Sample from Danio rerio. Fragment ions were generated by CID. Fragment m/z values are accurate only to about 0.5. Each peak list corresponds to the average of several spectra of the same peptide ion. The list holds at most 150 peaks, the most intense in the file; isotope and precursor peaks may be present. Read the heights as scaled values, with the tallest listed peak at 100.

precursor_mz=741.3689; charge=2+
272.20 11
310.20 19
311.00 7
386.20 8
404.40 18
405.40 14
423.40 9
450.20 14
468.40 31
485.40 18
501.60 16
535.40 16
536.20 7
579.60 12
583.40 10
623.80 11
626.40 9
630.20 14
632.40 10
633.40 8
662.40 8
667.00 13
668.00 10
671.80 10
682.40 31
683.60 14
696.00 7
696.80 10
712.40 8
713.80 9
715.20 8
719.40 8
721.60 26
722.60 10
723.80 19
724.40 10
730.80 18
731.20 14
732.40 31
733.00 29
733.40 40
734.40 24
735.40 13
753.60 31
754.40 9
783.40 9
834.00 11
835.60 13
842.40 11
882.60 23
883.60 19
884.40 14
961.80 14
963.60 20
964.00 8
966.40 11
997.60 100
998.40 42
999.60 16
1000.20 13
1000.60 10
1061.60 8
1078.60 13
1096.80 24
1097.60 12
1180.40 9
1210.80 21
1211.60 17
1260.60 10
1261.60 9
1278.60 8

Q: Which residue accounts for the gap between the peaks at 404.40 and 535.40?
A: The distance between the peaks is 131.00, which fits the residue mass of methionine (M), 131.04.

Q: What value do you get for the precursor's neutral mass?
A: 1480.723 Da, where the mass equals 2 times (m/z − 1.00728).

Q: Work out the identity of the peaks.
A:
272.20,b3
386.20,b4
404.40,y4
468.40,b5-NH3
485.40,b5
535.40,y5
583.40,b6-NH3
682.40,y6
683.60,y6 iso1
712.40,b7-NH3
732.40,parent-H2O++
753.60,y7
754.40,y7 iso1
783.40,b8-NH3
882.60,y8
997.60,y9
998.40,y9 iso1
1061.60,b10-NH3
1078.60,b10
1096.80,y10
1210.80,y11
1278.60,b12

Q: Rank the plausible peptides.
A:
1. TGLNVDEAFMTVGK 0.99

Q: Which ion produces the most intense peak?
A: At m/z 997.60 the ion is y9, which denotes the last 9 residues (DEAFMTVGK), charge 1+.